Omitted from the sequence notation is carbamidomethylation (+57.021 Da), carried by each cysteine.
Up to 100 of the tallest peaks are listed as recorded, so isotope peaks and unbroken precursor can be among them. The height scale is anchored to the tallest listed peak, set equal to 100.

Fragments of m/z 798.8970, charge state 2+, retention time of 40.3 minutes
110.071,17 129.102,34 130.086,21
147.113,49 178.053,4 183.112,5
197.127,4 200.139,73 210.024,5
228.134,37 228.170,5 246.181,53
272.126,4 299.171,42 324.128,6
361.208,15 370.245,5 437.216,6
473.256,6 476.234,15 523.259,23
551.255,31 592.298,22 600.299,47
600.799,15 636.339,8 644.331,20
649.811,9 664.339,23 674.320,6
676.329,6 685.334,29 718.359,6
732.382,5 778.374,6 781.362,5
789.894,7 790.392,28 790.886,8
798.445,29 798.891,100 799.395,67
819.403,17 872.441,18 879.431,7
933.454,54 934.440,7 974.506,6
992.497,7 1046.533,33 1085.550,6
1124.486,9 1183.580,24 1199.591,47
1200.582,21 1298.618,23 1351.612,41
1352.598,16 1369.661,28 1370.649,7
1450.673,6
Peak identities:
mz,ion
147.113,y1
246.181,y2
361.208,y3
476.234,y4
718.359,y6
819.403,y7
933.454,y8
1046.533,y9
1183.580,y10
592.298,y10^2+
1298.618,y11
649.811,y11^2+
1369.661,y12
685.334,y12^2+
228.134,b2
299.171,b3
551.255,b5
664.339,b6
778.374,b7
879.431,b8
1351.612,b12
1450.673,b13
129.102,y1-H2O
130.086,y1-NH3
228.170,y2-H2O
676.329,y12-H2O^2+
974.506,b9-H2O
200.139,a2
523.259,a5
789.894,prec-H2O^2+
790.392,prec-NH3^2+
798.891,prec^2+
324.128,ADH internal
437.216,IADH internal
110.071,H immonium
790.886,prec-NH3^2+ iso1
799.395,prec^2+ iso1
Peptide call: NIADHINTLEDDVK (0.99)
Modifications: none; Explained intensity: 76%; Bond coverage: 11 of 13; Source protein: Protein translocase subunit SecA (secA, A0A9R0UD92); Position in protein: 20-33; Neutral mass: 1595.779 Da; Order not fixed by the main ion series: N1-I2, L9-E10
Another precursor seems to contribute: AGVGLDNVEVPAATER (2+, m/z 799.41): y6 644.331, y8 872.441, y10 1085.550, y11 1200.582

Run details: Derived from Amycolatopsis mediterranei S699. Sample conditions: material: cells. Enzyme: trypsin. MS used: Q Exactive.